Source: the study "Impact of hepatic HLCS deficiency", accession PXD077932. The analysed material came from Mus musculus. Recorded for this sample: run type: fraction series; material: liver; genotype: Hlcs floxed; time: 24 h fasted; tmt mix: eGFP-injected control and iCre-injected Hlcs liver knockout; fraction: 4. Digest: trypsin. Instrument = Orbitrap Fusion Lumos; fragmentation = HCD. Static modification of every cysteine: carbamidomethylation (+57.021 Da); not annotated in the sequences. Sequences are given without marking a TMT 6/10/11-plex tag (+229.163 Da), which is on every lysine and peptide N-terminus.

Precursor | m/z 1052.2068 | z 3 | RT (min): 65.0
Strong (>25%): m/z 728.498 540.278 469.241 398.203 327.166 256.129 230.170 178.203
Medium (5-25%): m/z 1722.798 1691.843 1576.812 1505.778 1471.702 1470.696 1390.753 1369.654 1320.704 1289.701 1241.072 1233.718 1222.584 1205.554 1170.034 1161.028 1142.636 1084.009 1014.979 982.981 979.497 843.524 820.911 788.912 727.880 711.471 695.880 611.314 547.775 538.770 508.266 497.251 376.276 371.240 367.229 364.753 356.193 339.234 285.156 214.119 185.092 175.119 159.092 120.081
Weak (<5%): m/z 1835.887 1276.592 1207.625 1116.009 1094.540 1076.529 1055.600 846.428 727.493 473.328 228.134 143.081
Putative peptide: HPNGTQETILLNHTFNETQIEWFR, probability 90%
PTMs: only the fixed ones
Chemical formula: C139[13C]4H213N38[15N]O42
Monoisotopic mass: 3153.5835 Da
Share of listed intensity explained: 19%
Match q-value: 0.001
From protein: Aconitate hydratase, mitochondrial (Aco2, Q99KI0)
Residues: 744-767
Taxon: Mus musculus
Neutral mass: 3153.599 Da
Stretches of unproven order: P2-E7, L11-H13, N16-E17, T18-E21, W22-F23
Peak assignments: {"y1 +R": 175.119, "y3 +WF": 508.266, "y7": 979.497, "y9 +NE": 1222.584, "y10 +F": 1369.654, "y11 +T": 1470.696, "b1 +H": 367.229, "b7^2": 497.251, "b8 +T": 1094.540, "b8^2": 547.775, "b9 +I": 1207.625, "b10 +L": 1320.704, "y9-NH3": 1205.554, "b8-H2O": 1076.529, "b8-H2O^2": 538.770, "a1": 339.234, "F immonium": 120.081, "W immonium": 159.092, "tag ion": 230.170, "y11+i": 1471.702}